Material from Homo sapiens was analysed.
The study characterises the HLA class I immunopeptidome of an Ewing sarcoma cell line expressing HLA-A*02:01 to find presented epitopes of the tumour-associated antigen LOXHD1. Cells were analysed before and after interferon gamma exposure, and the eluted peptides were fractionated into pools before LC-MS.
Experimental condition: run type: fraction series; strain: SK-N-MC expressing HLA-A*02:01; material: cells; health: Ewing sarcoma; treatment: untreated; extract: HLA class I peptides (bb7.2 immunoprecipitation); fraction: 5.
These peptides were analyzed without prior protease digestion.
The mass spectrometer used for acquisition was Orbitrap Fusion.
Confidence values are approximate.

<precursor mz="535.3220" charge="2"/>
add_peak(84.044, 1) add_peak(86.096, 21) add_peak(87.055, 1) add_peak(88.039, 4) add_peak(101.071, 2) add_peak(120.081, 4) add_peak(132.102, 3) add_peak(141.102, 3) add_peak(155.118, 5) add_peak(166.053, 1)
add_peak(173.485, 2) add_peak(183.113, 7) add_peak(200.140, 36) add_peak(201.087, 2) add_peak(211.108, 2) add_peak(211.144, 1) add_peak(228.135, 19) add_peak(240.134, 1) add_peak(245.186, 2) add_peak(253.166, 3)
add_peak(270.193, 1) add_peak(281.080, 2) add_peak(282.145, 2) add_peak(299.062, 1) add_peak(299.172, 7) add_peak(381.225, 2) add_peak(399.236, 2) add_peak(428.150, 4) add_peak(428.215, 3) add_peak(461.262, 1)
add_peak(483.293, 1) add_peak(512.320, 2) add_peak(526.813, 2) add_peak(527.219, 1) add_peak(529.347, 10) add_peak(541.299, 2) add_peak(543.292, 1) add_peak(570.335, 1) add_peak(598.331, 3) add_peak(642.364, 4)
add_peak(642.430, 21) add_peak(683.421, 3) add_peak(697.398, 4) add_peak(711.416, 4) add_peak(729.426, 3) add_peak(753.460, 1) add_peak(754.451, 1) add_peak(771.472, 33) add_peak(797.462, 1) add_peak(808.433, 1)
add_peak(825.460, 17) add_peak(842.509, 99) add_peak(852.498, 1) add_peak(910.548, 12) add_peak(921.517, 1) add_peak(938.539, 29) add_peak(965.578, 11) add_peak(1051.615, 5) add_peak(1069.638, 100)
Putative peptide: NLAELRQLL
Certainty: confident, 99%
Alternative assignments: none
Calculated monoisotopic mass: 1068.6291 Da | Precursor mass error: +0.3 ppm | Intensity explained: 85% | Bond coverage: 7 of 8 | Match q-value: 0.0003 | Source protein: Phosphatidylinositol 3-kinase regulatory subunit alpha (PIK3R1, P27986) | Position in protein: 157-165 | Organism: Homo sapiens | Neutral mass: 1068.629 Da | Order taken from the database: N1-L2
Explained peaks:
add_peak(84.044, 1)(Imm-E-H2O) add_peak(86.096, 21)(Imm-L/I) add_peak(87.055, 1)(a1+) add_peak(88.039, 4)(?) add_peak(101.071, 2)(Imm-Q) add_peak(120.081, 4)(?) add_peak(132.102, 3)(y1+) add_peak(141.102, 3)(?) add_peak(155.118, 5)(?) add_peak(166.053, 1)(?)
add_peak(173.485, 2)(?) add_peak(183.113, 7)(?) add_peak(200.140, 36)(a2+) add_peak(201.087, 2)(internal AE) add_peak(211.108, 2)(b2-NH3+) add_peak(211.144, 1)(?) add_peak(228.135, 19)(b2+) add_peak(240.134, 1)(?) add_peak(245.186, 2)(y2+) add_peak(253.166, 3)(?)
add_peak(270.193, 1)(internal LR) add_peak(281.080, 2)(?) add_peak(282.145, 2)(b3-NH3+) add_peak(299.062, 1)(?) add_peak(299.172, 7)(b3+) add_peak(381.225, 2)(internal ELR-H2O) add_peak(399.236, 2)(internal ELR) add_peak(428.150, 4)(?) add_peak(428.215, 3)(b4+) add_peak(461.262, 1)(b8-NH3++)
add_peak(483.293, 1)(?) add_peak(512.320, 2)(y4-NH3+) add_peak(526.813, 2)(precursor-NH3++) add_peak(527.219, 1)(?) add_peak(529.347, 10)(y4+) add_peak(541.299, 2)(b5+) add_peak(543.292, 1)(?) add_peak(570.335, 1)(?) add_peak(598.331, 3)(?) add_peak(642.364, 4)(?)
add_peak(642.430, 21)(y5+) add_peak(683.421, 3)(?) add_peak(697.398, 4)(b6+) add_peak(711.416, 4)(?) add_peak(729.426, 3)(?) add_peak(753.460, 1)(y6-H2O+) add_peak(754.451, 1)(y6-NH3+) add_peak(771.472, 33)(y6+) add_peak(797.462, 1)(a7+) add_peak(808.433, 1)(b7-NH3+)
add_peak(825.460, 17)(b7+) add_peak(842.509, 99)(y7+) add_peak(852.498, 1)(?) add_peak(910.548, 12)(a8+) add_peak(921.517, 1)(b8-NH3+) add_peak(938.539, 29)(b8+) add_peak(965.578, 11)(?) add_peak(1051.615, 5)(?) add_peak(1069.638, 100)(precursor+)